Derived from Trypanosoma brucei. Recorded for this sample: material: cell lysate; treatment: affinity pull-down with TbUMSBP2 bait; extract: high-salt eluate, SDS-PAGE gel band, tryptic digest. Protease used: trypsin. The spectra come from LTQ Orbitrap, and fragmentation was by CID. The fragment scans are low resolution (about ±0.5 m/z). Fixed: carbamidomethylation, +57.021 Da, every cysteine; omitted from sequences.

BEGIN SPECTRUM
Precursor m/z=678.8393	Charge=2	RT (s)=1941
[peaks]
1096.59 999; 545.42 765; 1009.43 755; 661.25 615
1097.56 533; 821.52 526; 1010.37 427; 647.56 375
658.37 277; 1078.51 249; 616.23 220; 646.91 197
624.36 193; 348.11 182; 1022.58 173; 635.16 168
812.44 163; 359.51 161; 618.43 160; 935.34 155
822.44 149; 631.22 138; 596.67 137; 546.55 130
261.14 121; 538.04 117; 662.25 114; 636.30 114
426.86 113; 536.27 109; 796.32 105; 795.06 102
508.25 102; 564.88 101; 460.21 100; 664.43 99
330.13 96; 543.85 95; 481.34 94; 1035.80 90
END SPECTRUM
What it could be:
- M(ox)ISGMYLGEIAR: 99%
Modifications: oxidation on M1 | Calculated monoisotopic mass: 1355.6577 Da | Intensity explained: 60% | Measured neutral mass: 1355.664 Da | Order not fixed by the main ion series: M1-I2, G4-M5, G8-E9, I10-R12
Explained peaks: {"y10": 1096.59, "y5": 545.42, "y9": 1009.43, "y10 13C": 1097.56, "y7": 821.52, "y9 13C": 1010.37, "y6": 658.37, "y10-H2O": 1078.51, "b3": 348.11, "b7": 812.44, "y3": 359.51, "y7 13C": 822.44, "y5 13C": 546.55, "b2": 261.14, "b5": 536.27, "a5": 508.25, "b3-H2O": 330.13}